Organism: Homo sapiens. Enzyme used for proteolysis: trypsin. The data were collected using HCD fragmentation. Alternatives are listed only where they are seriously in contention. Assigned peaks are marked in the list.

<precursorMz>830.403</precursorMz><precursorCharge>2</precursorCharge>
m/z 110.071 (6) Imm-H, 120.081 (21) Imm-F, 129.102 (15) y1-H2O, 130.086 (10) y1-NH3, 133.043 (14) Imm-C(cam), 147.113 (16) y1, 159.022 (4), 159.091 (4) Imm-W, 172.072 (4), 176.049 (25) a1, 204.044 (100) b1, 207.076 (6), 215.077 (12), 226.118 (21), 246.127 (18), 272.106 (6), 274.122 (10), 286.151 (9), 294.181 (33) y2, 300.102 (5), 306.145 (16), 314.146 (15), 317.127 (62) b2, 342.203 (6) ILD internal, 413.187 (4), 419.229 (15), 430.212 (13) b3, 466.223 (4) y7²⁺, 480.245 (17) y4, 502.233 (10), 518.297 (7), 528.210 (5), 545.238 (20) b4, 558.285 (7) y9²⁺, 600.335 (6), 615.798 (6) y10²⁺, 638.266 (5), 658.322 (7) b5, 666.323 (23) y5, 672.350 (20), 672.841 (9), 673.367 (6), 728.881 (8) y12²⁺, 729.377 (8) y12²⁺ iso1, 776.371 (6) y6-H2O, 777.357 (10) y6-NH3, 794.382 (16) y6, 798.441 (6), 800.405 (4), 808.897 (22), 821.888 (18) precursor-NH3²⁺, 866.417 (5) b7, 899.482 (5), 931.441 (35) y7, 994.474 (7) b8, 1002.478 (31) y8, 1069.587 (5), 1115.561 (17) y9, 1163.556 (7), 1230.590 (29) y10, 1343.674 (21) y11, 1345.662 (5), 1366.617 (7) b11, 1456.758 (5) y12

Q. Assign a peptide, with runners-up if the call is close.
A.
1) [+43.0058]-C[+57.0215]ILDLAHQWGEFK: 99%

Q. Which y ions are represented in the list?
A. y1, y2, y4, y5, y6, y7, y8, y9, y10, y11 and y12.

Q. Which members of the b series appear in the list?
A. b1, b2, b3, b4, b5, b7, b8 and b11.

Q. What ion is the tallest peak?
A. The signal at m/z 204.044 is annotated b1: the first residue (C), charge 1+.